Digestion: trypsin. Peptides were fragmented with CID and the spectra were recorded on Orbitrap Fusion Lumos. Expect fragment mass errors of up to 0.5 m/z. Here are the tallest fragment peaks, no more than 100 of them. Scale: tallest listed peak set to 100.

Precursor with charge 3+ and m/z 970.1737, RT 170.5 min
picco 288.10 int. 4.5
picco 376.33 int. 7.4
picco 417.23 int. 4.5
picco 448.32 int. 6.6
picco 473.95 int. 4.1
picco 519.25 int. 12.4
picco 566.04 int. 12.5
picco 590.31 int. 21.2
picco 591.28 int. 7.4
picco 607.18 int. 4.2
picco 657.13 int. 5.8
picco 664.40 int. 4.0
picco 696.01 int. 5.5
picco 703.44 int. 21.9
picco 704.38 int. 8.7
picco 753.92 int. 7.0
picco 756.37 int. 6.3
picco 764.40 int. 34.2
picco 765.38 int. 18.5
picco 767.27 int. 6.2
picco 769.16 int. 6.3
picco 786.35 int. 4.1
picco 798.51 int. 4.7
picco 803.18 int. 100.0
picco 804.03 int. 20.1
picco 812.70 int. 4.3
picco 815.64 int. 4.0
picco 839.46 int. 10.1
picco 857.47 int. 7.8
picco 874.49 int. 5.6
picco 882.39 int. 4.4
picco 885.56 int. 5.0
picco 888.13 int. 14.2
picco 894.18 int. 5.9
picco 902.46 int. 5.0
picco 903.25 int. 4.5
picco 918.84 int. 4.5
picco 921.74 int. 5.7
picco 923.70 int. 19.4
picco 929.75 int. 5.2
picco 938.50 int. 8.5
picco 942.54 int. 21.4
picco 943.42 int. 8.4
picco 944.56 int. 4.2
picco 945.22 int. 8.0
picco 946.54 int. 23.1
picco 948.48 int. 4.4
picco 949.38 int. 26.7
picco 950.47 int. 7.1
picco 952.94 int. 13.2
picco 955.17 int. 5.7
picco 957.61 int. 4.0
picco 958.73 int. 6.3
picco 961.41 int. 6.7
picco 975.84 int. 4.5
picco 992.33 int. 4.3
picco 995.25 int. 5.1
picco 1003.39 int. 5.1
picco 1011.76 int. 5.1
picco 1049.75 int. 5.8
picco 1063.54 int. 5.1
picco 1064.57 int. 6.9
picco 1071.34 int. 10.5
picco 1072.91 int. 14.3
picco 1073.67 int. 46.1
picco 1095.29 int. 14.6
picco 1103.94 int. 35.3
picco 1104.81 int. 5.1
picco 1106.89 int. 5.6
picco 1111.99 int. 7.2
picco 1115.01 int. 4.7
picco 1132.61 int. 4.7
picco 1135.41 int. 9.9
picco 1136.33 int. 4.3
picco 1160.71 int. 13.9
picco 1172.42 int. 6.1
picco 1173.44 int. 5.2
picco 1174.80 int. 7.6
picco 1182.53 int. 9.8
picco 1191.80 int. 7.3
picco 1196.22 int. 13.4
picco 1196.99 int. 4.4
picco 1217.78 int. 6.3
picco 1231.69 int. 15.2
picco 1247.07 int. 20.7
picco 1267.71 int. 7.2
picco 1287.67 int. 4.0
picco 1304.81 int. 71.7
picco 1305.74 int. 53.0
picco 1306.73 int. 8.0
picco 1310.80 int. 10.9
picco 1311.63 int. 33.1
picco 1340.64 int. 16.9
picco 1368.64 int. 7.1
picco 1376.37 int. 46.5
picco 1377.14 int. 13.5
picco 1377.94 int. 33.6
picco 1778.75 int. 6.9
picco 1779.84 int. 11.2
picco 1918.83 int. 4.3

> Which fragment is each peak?
  288.10 y2 +LR
  417.23 y3 +E
  764.40 y6 +FAE
  1063.54 y9 +SPD
  1778.75 y15
  1011.76 y17 2+ +SR
  1103.94 y19 2+ +PS
  448.32 b2 +(tmt)-AF
  519.25 b3 +A
  590.31 b4 +A
  703.44 b5 +L
  566.04 b9 2+
  803.18 b13 2+
  923.70 b15 2+ +IQ
  1072.91 b18 2+ +SPD
  1182.53 b20 2+ +FA
  1247.07 b21 2+ +E
  1311.63 b22 2+ +E
  1287.67 y11-NH3
  946.54 a8
  1304.81 y23 2+ or y11
  591.28 b4 isotope
  704.38 b5 isotope
  765.38 y6 isotope

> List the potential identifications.
(tmt)-AFAALPSSRPVYDIQSPDFAEELR
Certainty: 99%

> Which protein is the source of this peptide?
Protein scribble homolog (SCRIB, Q14160), residues 1576 to 1599.